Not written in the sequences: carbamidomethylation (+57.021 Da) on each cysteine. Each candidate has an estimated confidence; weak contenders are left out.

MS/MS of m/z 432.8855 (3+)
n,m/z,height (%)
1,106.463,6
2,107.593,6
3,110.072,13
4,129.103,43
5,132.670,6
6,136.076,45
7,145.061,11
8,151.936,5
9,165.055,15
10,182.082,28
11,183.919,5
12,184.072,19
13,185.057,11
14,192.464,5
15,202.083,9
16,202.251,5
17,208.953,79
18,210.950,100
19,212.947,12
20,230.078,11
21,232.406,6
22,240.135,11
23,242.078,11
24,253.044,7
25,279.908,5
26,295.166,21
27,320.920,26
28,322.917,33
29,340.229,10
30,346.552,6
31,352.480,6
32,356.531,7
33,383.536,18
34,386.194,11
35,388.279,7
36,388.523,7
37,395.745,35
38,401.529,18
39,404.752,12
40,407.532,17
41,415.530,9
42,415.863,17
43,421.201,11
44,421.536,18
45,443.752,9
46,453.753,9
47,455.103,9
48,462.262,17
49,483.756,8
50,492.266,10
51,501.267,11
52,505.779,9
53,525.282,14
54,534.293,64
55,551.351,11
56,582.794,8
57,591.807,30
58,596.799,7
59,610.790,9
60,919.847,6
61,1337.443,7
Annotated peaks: 136.076 imm. Y | 182.082 y1 | 202.083 a2 | 230.078 b2 | 295.166 y2 | 340.229 y5^2 | 356.531 y9^3 | 395.745 y6-H2O^2 | 404.752 y6^2 | 453.753 y7-NH3^2 | 462.262 y7^2 | 501.267 internal-DEKK | 505.779 y8^2 | 525.282 y9-H2O^2 | 534.293 y9^2 | 551.351 y4 | 582.794 y10-H2O^2 | 591.807 y10^2
Best match: NDGSDEKKKLY (0.99)
Modifications: none
Elemental formula: C55H89N15O21
Matched intensity: 35%
Backbone bonds with an ion: 9 of 10
From protein: ATP synthase F(1) complex subunit alpha, mitochondrial (ATP5F1A, P25705)
Residues whose order the peaks leave open: none

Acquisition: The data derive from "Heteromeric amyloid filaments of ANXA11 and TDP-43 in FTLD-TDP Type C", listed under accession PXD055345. The sample material stems from Homo sapiens. Conditions of this sample: material: prefrontal cortex, sarkosyl-insoluble filament extract; clinical group: FTLD-TDP type C; extract: sarkosyl-insoluble, chymotrypsin digest; fraction: 5. Proteins were digested with chymotrypsin. Fragmentation: HCD; instrument: Q Exactive Plus.